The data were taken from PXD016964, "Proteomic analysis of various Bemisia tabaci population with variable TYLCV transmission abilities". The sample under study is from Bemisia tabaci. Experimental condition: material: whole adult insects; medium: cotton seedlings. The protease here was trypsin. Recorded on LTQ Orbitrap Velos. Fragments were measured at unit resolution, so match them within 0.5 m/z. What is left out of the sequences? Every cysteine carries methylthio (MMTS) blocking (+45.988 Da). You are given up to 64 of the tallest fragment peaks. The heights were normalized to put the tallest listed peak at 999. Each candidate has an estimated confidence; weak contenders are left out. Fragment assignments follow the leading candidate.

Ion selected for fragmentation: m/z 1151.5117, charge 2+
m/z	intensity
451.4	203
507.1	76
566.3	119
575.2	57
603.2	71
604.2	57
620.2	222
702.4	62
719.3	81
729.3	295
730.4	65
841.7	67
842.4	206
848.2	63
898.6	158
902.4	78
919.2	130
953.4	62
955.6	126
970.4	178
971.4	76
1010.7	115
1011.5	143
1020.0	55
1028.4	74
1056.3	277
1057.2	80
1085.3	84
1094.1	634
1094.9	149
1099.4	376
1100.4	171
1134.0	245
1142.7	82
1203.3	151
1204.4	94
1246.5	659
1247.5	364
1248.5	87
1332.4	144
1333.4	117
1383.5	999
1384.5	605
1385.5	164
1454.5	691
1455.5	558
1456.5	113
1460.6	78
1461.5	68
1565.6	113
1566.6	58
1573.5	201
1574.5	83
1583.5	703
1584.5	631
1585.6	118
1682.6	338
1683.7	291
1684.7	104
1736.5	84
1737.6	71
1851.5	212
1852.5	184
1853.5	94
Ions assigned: y3 (451.4), y4 (566.3), y5 (729.3), y6 (842.4), y7 (970.4), y8 (1099.4), y9 (1246.5), y10 (1383.5), y11 (1454.5), y12 (1583.5), y13 (1682.6), y13++ (841.7), y14++ (898.6), y15++ (955.6), y16++ (1020.0), y17++ (1094.1), b4 (507.1), b5 (620.2), b6 (719.3), b7 (848.2), b8 (919.2), b9 (1056.3), b10 (1203.3), b11 (1332.4), b12 (1460.6), b13 (1573.5), b14 (1736.5), b15 (1851.5), y7-NH3 (953.4), y12-H2O (1565.6), b5-NH3 (603.2), b8-NH3 (902.4), a9 (1028.4), p-H2O++ (1142.7), y5 isotope (730.4), y7 isotope (971.4), b9 isotope (1057.2), y8 isotope (1100.4), b10 isotope (1204.4), y9 isotope (1247.5), b11 isotope (1333.4), y10 isotope (1384.5), y11 isotope (1455.5), b12 isotope (1461.5), b13 isotope (1574.5), y12 isotope (1584.5), y13 isotope (1683.7), b14 isotope (1737.6), b15 isotope (1852.5)
Peptide matches:
  DCQNLVEAHFEQIYDYLR - 0.99
Elemental formula: C101H148N26O32S2 | Monoisotopic mass: 2301.0194 Da | Error: -4.6 ppm | Intensity explained: 87% | Species: Bemisia tabaci | Measured neutral mass: 2301.009 Da | Stretches of unproven order: Y16-R18